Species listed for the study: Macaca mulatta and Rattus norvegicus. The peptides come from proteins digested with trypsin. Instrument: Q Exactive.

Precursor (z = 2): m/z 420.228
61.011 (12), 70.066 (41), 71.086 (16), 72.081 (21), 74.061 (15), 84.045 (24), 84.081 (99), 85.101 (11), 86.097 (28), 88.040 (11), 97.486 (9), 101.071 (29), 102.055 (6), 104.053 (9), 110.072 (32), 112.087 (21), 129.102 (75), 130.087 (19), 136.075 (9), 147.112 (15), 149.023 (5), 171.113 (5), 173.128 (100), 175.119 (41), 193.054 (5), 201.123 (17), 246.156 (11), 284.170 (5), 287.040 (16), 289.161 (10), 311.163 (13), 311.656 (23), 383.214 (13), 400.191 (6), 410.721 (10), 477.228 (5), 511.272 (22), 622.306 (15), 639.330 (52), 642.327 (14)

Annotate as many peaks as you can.
y1+: 175.12
y2+: 246.16
y3+: 383.21
y4+: 511.27
y5+: 639.33
b2+: 201.12
y5-NH3+: 622.31
y5-NH3++: 311.66
a1+: 74.06
a2+: 173.13
imm. V: 72.08
imm. Q-NH3: 84.05
imm. Q: 101.07
imm. H: 110.07
imm. R-NH3: 112.09

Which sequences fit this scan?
{"TVQQHAR": "99%"}